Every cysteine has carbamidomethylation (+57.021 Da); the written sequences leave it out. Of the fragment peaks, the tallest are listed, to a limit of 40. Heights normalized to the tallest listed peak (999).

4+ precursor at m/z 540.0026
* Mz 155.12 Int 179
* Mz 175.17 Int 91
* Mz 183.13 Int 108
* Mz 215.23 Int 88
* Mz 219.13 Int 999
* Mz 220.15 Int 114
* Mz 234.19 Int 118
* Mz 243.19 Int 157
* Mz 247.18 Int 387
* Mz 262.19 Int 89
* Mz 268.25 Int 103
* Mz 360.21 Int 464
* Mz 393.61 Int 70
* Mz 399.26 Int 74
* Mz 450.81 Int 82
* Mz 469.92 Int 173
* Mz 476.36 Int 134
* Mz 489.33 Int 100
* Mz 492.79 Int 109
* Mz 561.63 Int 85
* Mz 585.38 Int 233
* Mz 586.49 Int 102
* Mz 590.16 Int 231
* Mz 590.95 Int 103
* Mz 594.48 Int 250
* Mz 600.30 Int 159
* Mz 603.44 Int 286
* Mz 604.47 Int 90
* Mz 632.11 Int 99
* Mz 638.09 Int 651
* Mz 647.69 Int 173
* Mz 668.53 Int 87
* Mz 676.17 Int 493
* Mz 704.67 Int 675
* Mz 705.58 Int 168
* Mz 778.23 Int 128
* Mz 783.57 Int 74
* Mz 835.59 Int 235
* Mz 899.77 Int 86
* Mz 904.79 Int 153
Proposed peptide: M(+15.99)VLENFGGDGHARGDSVSHR
Probability: 99%
Calculated monoisotopic mass: 2155.9817 Da; Share of listed intensity explained: 69%; Cleavages seen: 13 of 19; Stretches of unproven order: M1-V2, A12-D15, S16-V17, S18-H19
Fragment assignments: 219.13: a2, 704.67: y14++, 638.09: y18+++, 676.17: y13++, 360.21: b3, 247.18: b2, 603.44: b5, 585.38: y5, 590.16: y11++, 647.69: y12++, 600.30: y17+++, 778.23: y15++ or b15-H2O++, 492.79: y9++, 586.49: y5 isotope, 489.33: b4, 175.17: y1, 604.47: b5 isotope, 899.77: y17++, 561.63: y10++, 399.26: y3, 393.61: y11+++

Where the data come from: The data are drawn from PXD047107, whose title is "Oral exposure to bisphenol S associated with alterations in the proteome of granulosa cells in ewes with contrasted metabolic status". The material is from Ovis aries. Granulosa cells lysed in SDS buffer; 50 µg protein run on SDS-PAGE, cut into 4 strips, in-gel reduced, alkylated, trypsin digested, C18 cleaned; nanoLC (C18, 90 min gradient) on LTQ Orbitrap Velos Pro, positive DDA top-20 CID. The sample: strain: Ile-de-France; material: granulosa cells from preovulatory follicles; fraction: gel band 2. The digestion used trypsin. Measurements were performed with LTQ Orbitrap Velos as the instrument. Fragment tolerance: 0.5 m/z.